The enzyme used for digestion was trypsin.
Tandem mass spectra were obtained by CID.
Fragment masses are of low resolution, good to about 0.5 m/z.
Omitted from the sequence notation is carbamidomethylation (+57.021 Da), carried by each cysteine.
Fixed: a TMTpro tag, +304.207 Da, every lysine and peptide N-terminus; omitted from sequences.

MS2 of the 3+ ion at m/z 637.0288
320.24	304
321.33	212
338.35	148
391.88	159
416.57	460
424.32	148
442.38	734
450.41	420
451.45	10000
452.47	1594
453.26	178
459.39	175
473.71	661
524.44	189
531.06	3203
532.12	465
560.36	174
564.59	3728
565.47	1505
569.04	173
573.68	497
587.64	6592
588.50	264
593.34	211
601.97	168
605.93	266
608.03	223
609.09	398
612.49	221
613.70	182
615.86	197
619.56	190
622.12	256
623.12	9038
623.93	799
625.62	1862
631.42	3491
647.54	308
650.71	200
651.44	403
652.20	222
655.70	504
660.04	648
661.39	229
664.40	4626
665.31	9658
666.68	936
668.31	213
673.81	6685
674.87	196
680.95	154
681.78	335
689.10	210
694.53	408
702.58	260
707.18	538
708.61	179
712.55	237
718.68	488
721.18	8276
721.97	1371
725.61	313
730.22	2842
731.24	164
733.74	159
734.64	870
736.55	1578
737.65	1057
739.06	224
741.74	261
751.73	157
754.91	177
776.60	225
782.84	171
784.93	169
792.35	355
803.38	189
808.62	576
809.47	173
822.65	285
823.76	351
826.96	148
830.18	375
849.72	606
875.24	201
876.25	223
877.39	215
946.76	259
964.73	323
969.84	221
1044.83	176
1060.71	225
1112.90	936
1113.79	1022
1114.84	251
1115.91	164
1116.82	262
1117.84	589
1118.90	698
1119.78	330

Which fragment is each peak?
b1 = 442.38, y1 = 451.45, y1 13C = 452.47, b6++ = 531.06, y2 or y7++ = 564.59, b7++ = 587.64, b8++ = 623.12, precursor-H2O+++ = 631.42, y3-H2O = 647.54, b9-H2O++ = 664.40, b9++ = 673.81, b10-H2O++ = 721.18, b10++ = 730.22, y10++ = 734.64, y4 = 736.55, y5 = 849.72, y6 = 964.73, b6 = 1060.71

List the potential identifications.
HPENYDLATLK [near certain]

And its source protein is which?
General transcription factor II-I repeat domain-containing protein 2A (GTF2IRD2, Q86UP8), residues 156 to 166; number of other genes with the same peptide: 2.